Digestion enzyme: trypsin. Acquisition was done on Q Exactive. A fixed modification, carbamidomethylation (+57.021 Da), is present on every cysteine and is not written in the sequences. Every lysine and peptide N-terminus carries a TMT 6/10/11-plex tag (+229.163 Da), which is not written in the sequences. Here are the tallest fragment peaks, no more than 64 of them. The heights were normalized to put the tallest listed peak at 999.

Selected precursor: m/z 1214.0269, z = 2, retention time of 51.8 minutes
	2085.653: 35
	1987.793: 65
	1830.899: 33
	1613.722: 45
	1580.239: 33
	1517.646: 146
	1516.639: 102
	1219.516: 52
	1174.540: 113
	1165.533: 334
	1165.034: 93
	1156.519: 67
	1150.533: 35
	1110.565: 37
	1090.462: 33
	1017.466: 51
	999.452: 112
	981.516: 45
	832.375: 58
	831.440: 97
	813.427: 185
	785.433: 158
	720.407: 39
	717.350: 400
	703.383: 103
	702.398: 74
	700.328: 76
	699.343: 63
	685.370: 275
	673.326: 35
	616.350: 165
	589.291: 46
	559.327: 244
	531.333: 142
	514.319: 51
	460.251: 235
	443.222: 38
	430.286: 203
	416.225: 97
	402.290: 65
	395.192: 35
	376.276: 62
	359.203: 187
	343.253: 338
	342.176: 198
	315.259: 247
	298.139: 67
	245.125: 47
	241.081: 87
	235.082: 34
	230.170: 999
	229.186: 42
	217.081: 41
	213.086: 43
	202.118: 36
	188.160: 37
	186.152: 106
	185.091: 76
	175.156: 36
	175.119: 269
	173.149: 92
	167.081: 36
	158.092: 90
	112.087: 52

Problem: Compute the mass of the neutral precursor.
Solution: The calculation (m/z − 1.00728) × 2 returns 2426.039 Da.

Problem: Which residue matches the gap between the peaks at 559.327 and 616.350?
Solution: gap=57.023; residue=glycine (G); residue mass=57.021

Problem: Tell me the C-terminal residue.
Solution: Residue: arginine (R).

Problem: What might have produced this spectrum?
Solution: LSEGS[Phospho]QPAEEEEDQETPSR
Match probability: 0.99

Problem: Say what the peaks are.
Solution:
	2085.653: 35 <?>
	1987.793: 65 <?>
	1830.899: 33 <?>
	1613.722: 45 <?>
	1580.239: 33 <?>
	1517.646: 146 <y13 13C>
	1516.639: 102 <y13>
	1219.516: 52 <y10>
	1174.540: 113 <?>
	1165.533: 334 <?>
	1165.034: 93 <prec-98^2>
	1156.519: 67 <?>
	1150.533: 35 <?>
	1110.565: 37 <b9-98>
	1090.462: 33 <y9>
	1017.466: 51 <?>
	999.452: 112 <?>
	981.516: 45 <b8-98>
	832.375: 58 <y7>
	831.440: 97 <?>
	813.427: 185 <b6-98>
	785.433: 158 <?>
	720.407: 39 <?>
	717.350: 400 <y6>
	703.383: 103 <?>
	702.398: 74 <?>
	700.328: 76 <y6-17>
	699.343: 63 <y6-18>
	685.370: 275 <b5-98>
	673.326: 35 <?>
	616.350: 165 <b4>
	589.291: 46 <y5>
	559.327: 244 <b3>
	531.333: 142 <a3>
	514.319: 51 <?>
	460.251: 235 <y4>
	443.222: 38 <y4-17>
	430.286: 203 <b2>
	416.225: 97 <?>
	402.290: 65 <a2>
	395.192: 35 <?>
	376.276: 62 <?>
	359.203: 187 <y3>
	343.253: 338 <b1>
	342.176: 198 <y3-17>
	315.259: 247 <a1>
	298.139: 67 <int. PAE>
	245.125: 47 <y2-17>
	241.081: 87 <?>
	235.082: 34 <?>
	230.170: 999 <tag ion>
	229.186: 42 <?>
	217.081: 41 <int. SE>
	213.086: 43 <?>
	202.118: 36 <?>
	188.160: 37 <?>
	186.152: 106 <?>
	185.091: 76 <int. PS>
	175.156: 36 <?>
	175.119: 269 <y1>
	173.149: 92 <?>
	167.081: 36 <int. PS-18>
	158.092: 90 <y1-17>
	112.087: 52 <immonium R-17>